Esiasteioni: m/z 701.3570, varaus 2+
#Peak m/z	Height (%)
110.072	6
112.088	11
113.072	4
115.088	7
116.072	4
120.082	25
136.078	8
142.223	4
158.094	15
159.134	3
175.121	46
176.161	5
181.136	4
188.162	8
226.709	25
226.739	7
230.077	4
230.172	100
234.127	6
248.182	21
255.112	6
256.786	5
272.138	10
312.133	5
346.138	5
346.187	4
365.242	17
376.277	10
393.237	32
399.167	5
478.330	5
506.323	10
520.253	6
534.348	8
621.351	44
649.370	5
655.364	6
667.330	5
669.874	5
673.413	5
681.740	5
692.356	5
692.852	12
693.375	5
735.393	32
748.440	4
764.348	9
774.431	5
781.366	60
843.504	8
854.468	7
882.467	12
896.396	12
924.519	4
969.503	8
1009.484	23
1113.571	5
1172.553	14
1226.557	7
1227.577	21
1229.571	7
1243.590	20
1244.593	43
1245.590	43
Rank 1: (tmt)-YIDNFSSGNR (firm)
Mods: a TMT 6/10/11-plex tag on the N-terminus
Bond coverage: 9 of 9
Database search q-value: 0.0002
Annotation: R-17 immonium 112.088; F immonium 120.082; Y immonium 136.078; y1-17 158.094; y1 175.121; internal DN 230.077; intact tag 230.172; y2-17 272.138; internal SSGN 346.138; y3 346.187; a1 365.242; b1 393.237; a2 478.330; b2 506.323; y5 520.253; b3 621.351; y6 667.330; precursor-18^2 692.356; precursor-17^2 692.852; b4 735.393; y7-17 764.348; y7 781.366; a5 854.468; b5 882.467; y8 896.396; b6 969.503; y9 1009.484; b8 1113.571

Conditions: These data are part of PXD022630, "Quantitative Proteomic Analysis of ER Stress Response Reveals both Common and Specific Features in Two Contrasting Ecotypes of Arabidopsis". Biological source: Arabidopsis thaliana. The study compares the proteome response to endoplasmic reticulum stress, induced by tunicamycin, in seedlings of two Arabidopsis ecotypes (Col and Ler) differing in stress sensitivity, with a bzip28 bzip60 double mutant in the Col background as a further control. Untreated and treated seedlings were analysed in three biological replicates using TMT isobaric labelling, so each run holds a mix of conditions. The sample: material: whole seedlings. Protein cleavage by trypsin. Data were collected with HCD fragmentation on Q Exactive.